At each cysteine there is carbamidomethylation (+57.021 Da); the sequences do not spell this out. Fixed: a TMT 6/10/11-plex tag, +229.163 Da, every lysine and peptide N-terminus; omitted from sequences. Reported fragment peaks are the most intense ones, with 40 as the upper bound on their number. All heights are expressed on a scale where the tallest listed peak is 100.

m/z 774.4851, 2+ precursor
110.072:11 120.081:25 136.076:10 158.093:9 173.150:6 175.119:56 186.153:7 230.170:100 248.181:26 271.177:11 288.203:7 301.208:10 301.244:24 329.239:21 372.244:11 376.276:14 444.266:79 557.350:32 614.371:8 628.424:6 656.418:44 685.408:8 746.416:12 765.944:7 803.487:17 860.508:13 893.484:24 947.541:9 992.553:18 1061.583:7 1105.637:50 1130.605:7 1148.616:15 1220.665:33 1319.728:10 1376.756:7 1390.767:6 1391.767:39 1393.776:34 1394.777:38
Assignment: AAIEALFQVK (0.90)
Molecular formula: C67[13C]8H124N14[15N]2O18; Matched intensity: 20%; Bond coverage: 5 of 9; Protein: Large ribosomal subunit protein uL23 (rplW, Q31L09); Protein positions: 46-55; Protein's organism: Synechococcus elongatus; Neutral mass: 1546.956 Da; Stretches of unproven order: I3-E4, L6-V9
Peak annotations:
110.072 11 ?
120.081 25 F immonium
136.076 10 ?
158.093 9 ?
173.150 6 ?
175.119 56 ?
186.153 7 ?
230.170 100 cleaved tag
248.181 26 ?
271.177 11 ?
288.203 7 ?
301.208 10 b1+
301.244 24 ?
329.239 21 ?
372.244 11 b2+
376.276 14 y1+
444.266 79 ?
557.350 32 ?
614.371 8 b4+
628.424 6 ?
656.418 44 ?
685.408 8 b5+
746.416 12 ?
765.944 7 ?
803.487 17 ?
860.508 13 ?
893.484 24 ?
947.541 9 ?
992.553 18 ?
1061.583 7 ?
1105.637 50 ?
1130.605 7 ?
1148.616 15 ?
1220.665 33 ?
1319.728 10 ?
1376.756 7 ?
1390.767 6 ?
1391.767 39 ?
1393.776 34 ?
1394.777 38 ?
Likely also present: VDLVFGSNSILR, 2+, precursor 774.95. Ions: 175.119 y1+, 288.203 y2+, 444.266 b2+, 557.350 b3+, 656.418 b4+, 746.416 y7+, 803.487 b5+, 860.508 b6+, 893.484 y8+, 947.541 b7+, 992.553 y9+, 1061.583 b8+, 1105.637 y10+, 1148.616 b9+, 1220.665 y11+

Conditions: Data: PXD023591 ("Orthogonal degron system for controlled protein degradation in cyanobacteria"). Sample origin: Synechococcus elongatus PCC 7942 = FACHB-805. Sample details: strain: PCC 7942; method: TMT labelling, nanoLC-MS/MS Q Exactive HF-X, HCD DDA; mixed conditions: uninduced, 2 h induced, 4 h induced degron system (3 replicates each). The peptides result from digestion with trypsin.